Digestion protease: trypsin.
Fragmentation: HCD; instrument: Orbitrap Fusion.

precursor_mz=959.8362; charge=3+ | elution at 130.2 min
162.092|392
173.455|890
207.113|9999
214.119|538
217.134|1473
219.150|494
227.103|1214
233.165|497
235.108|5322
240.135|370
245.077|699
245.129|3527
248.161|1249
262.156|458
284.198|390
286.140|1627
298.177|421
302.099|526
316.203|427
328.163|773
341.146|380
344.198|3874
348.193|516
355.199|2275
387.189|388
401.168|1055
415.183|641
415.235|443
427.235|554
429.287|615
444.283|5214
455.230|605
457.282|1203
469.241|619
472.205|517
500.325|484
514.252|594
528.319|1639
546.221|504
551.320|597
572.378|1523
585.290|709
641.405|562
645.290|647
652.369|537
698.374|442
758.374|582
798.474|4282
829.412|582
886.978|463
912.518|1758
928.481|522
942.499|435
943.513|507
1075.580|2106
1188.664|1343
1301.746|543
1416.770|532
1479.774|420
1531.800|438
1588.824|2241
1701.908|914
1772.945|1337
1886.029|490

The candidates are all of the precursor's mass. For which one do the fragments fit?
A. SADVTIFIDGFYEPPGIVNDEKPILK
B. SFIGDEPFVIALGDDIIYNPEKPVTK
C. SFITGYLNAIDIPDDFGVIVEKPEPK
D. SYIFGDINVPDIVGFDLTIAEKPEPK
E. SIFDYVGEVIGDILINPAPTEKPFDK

B fits best. How many b and y ions match? 0 for A, 18 for B, 2 for C, 0 for D and 1 for E.

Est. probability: 0.99
Peak labels:
248.161	y2
444.283	y4
572.378	y5
798.474	y7
912.518	y8
1075.580	y9
1188.664	y10
1301.746	y11
1416.770	y12
1531.800	y13
1588.824	y14
1701.908	y15
1772.945	y16
886.978	y16(2+)
1886.029	y17
943.513	y17(2+)
235.108	b2
348.193	b3
207.113	a2
217.134	PF-CO internal
227.103	EP internal
245.077	DE internal
245.129	PF internal
284.198	VIA internal
286.140	IGD internal
298.177	PVT internal
302.099	GDE internal
341.146	NPE internal
344.198	PFV internal
355.199	PEK internal
401.168	LGDD internal
415.183	IGDE internal
457.282	PFVI internal
469.241	NPEK internal
528.319	PFVIA internal
551.320	PEKPV internal
641.405	PFVIAL internal
652.369	PEKPVT internal